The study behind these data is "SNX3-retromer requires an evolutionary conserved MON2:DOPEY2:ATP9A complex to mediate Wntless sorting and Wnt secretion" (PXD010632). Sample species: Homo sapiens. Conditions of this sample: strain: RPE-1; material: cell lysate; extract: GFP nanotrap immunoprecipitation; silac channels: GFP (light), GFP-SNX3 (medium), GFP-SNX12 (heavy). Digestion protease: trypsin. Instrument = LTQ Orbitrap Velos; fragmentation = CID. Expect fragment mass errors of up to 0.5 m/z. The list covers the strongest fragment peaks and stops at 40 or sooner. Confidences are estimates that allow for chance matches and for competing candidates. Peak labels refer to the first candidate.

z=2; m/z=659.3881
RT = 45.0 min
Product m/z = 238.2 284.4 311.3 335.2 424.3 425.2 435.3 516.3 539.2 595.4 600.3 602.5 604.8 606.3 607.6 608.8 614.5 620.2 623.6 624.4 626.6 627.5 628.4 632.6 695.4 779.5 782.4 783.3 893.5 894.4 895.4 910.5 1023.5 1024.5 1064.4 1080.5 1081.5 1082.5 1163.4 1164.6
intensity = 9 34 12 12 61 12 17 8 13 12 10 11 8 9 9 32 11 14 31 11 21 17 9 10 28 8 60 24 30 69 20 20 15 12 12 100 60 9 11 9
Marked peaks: y3 +GVK[Label:13C(6)15N(2)] at 311.3; y4 +I at 424.3; y5 +D at 539.2; y7 +GV at 695.4; y8 +S at 782.4; y9 +Q at 910.5; y10 +L at 1023.5; y11 +G at 1080.5; y12 2+ +K[Label:13C(6)15N(2)] at 608.8; b2 +TK[Label:13C(6)15N(2)] at 238.2; b6 at 623.6; b8 +GV at 779.5; b9 +D at 894.4; b11 +IG at 1064.4; b12 +V at 1163.4; y9-NH3 at 893.5; b6-NH3 at 606.3; y4 iso1 at 425.2; y8 iso1 at 783.3; b9 iso1 at 895.4; y10 iso1 at 1024.5; y11 iso1 at 1081.5
What it could be:
#1 TK[Label:13C(6)15N(2)]GLQSGVDIGVK[Label:13C(6)15N(2)] [confident, 99%]
PTMs: a heavy SILAC label on K2 and a heavy SILAC label on K13
Molecular formula: C44[13C]12H100N12[15N]4O19
Error: -1.4 ppm
Share of listed intensity explained: 74%
Neutral mass: 1316.762 Da